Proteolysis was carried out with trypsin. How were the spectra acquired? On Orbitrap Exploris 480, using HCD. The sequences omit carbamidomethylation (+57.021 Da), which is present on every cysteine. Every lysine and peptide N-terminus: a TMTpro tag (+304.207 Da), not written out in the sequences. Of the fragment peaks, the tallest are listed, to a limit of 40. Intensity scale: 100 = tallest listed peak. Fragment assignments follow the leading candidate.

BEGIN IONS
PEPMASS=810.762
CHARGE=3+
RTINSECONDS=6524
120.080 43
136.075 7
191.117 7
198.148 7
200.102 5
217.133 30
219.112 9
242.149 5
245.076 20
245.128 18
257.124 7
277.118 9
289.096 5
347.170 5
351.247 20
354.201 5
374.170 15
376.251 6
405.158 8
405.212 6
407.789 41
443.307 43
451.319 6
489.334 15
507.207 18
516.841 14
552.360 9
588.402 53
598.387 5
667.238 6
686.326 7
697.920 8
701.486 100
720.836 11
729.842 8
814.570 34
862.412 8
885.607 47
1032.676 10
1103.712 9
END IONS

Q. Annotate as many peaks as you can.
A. 507.207 = y4; 667.238 = y5 +C; 376.251 = b1 +A; 489.334 = b2 +L; 588.402 = b3 +V; 701.486 = b4 +L; 814.570 = b5 +I; 885.607 = b6 +A; 1032.676 = b7 +F; 1103.712 = b8 +A; 245.076 = y2-18; 191.117 = internal AF-28; 200.102 = internal AQ; 217.133 = internal PF-28; 219.112 = internal AF; 242.149 = internal LQ; 245.128 = internal PF; 257.124 = internal QQ; 277.118 = internal FE; 289.096 = internal QC; 347.170 = internal FAQ; 374.170 = internal PFE; 405.158 = internal CPF; 405.212 = internal QYL; 120.080 = imm(F); 136.075 = imm(Y)

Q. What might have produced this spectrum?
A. ALVLIAFAQYLQQCPFED (99%)

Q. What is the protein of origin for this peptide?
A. Albumin (ALB, P02768), residues 45 to 62.

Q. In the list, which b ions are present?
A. b1, b2, b3, b4, b5, b6, b7 and b8.

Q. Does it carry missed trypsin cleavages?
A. It has none.

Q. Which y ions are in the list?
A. y4 and y5.